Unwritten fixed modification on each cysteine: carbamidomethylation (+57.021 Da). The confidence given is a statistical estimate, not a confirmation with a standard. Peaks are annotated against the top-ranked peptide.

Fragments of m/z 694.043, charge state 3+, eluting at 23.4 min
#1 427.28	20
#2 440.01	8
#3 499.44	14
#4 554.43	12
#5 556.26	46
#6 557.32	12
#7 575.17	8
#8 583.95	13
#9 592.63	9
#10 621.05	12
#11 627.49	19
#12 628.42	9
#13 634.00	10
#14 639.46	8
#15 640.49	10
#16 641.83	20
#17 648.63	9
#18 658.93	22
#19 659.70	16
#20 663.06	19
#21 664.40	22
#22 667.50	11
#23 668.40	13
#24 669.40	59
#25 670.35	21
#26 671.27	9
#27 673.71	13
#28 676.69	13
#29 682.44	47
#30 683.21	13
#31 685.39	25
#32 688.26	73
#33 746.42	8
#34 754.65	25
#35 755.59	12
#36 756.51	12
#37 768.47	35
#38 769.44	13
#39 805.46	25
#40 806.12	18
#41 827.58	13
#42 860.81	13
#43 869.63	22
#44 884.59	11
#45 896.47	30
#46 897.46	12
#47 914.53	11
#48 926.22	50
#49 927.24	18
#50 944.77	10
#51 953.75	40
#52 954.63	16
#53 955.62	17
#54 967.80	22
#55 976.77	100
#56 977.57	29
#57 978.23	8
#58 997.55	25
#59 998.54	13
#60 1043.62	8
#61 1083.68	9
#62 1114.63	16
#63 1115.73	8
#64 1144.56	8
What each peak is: [(427.28, "y3"), (499.44, "y8++"), (556.26, "y4"), (557.32, "y4 iso1"), (627.49, "y11++"), (663.06, "y12++"), (668.40, "b6-NH3"), (669.40, "y5"), (670.35, "y5 iso1"), (685.39, "b6"), (688.26, "precursor-H2O+++"), (768.47, "y6"), (769.44, "y6 iso1"), (805.46, "y15++"), (827.58, "b8"), (869.63, "y16++"), (884.59, "b9"), (896.47, "y7"), (897.46, "y7 iso1"), (926.22, "y17++"), (953.75, "b18++"), (955.62, "b10"), (976.77, "y18++"), (997.55, "y8"), (998.54, "y8 iso1"), (1083.68, "b11")]
Candidate: KTLQTIAAGAQTQVIEHDR (0.99)
Formula: C88H150N28O30
Theoretical neutral mass: 2079.1073 Da
Share of listed intensity explained: 58%
Bonds covered: 16 of 18
Stretches of unproven order: T5-I6, H17-D18

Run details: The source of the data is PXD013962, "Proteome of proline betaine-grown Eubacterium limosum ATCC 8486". Sample origin: Eubacterium limosum. The study asks which enzymes let the human gut acetogen Eubacterium limosum demethylate proline betaine to N-methyl proline. Cells grown on defined medium with proline betaine were profiled by proteomics, and the proteomes were compared with lactate-grown cells to find the proline betaine:tetrahydrofolate methyltransferase system. The sample: strain: ATCC 8486; material: cells; medium: defined medium with 50 mM proline betaine; treatment: growth substrate proline betaine. Proteolysis was carried out with trypsin. Acquisition instrument: Orbitrap Fusion. The fragment scans are low resolution (about ±0.5 m/z).